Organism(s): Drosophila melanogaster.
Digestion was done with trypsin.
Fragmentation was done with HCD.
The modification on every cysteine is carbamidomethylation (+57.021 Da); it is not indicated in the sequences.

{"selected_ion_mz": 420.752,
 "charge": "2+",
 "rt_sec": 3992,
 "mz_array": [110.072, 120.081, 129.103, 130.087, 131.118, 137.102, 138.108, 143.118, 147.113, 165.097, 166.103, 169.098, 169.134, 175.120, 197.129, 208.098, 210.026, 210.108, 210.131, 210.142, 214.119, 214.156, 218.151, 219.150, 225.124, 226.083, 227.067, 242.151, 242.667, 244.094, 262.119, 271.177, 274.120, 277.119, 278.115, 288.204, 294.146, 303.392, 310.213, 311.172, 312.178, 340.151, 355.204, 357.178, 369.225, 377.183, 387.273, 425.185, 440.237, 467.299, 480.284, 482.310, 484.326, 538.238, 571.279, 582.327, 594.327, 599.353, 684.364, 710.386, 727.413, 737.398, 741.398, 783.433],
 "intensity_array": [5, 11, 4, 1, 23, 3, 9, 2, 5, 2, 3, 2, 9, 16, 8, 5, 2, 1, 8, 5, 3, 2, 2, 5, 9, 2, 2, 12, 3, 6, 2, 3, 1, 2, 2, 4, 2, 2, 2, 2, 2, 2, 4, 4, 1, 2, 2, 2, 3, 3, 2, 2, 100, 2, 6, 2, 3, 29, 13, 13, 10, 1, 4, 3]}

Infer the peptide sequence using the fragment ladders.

The precursor, m/z 420.752 with charge state 2+, has neutral mass 839.489 Da.

y ladder, starting at 19.018 for water plus a proton, read from the C-terminus:
y1 175.120: +156.102 = R
y2 288.204: +113.084 = L/I
y3 387.273: +99.069 = V
y4 484.326: +97.053 = P
y5 599.353: +115.027 = D
y6 727.413: +128.060 = Q
Remainder from the last y ion to MH+: 113.08 = L/I

Stepping through the b ions from the N-terminus, beginning from a proton (1.007):
b2 242.151: +241.144 = a gap (could be L/I + Q, in either order)
b3 357.178: +115.027 = D

Peptide match LQDPVIR; calc. mass 839.487 Da. The ladders do not distinguish L from I.

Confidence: firm
Peak labels:
169.134	internal PV-CO
175.120	y1
197.129	internal PV
214.156	a2
225.124	b2-NH3
242.151	b2
242.667	y4(2+)
244.094	internal QD
271.177	y2-NH3
288.204	y2
310.213	internal PVI
340.151	b3-NH3
355.204	y6-H2O(2+)
357.178	b3
387.273	y3
467.299	y4-NH3
484.326	y4
582.327	y5-NH3
599.353	y5
710.386	y6-NH3
727.413	y6